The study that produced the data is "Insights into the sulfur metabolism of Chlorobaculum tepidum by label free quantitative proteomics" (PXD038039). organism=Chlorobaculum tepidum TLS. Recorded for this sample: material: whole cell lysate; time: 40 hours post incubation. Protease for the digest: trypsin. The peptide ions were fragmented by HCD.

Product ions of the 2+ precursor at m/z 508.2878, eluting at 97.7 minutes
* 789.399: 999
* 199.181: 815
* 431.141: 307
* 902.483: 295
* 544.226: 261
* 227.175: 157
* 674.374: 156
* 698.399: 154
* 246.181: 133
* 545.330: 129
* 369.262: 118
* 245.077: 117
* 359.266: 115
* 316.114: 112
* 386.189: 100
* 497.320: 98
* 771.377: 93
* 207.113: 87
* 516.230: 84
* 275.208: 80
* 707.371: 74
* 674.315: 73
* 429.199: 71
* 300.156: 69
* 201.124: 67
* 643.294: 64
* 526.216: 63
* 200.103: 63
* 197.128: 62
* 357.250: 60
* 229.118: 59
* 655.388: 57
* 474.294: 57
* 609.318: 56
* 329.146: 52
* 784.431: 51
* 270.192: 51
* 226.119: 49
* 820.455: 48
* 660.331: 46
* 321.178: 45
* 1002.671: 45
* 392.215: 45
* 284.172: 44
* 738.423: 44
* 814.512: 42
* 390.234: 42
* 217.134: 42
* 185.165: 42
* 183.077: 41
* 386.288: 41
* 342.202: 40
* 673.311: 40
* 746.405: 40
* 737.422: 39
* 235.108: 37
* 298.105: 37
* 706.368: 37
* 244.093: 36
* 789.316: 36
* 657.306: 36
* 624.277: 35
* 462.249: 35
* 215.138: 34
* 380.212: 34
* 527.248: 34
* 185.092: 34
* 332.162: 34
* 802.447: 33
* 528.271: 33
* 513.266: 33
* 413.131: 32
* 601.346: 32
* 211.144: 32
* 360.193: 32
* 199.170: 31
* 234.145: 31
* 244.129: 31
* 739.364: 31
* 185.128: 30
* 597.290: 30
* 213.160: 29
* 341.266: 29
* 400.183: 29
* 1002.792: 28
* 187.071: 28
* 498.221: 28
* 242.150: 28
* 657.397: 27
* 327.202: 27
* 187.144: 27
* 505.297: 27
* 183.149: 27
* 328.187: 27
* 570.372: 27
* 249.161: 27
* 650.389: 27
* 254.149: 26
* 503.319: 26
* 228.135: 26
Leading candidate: LLDEADLVK (confidence 0.99)
Mods: none | Molecular formula: C45H78N10O16 | Calculated mass: 1014.5597 Da | Explained intensity: 47% | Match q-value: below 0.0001 | Source protein: Protein BatD (CT0061, Q8KGA7) | Residues: 269-277
Peaks accounted for: 199.181 (a2), 227.175 (b2), 246.181 (y2), 298.105 (int(DEA-H2O)), 300.156 (int(ADL)), 316.114 (int(DEA)), 328.187 (int(DLV)), 342.202 (b3), 359.266 (y3), 429.199 (int(LDEA)), 431.141 (int(DEAD)), 474.294 (y4), 545.330 (y5), 657.306 (b6), 674.374 (y6), 789.399 (y7), 902.483 (y8)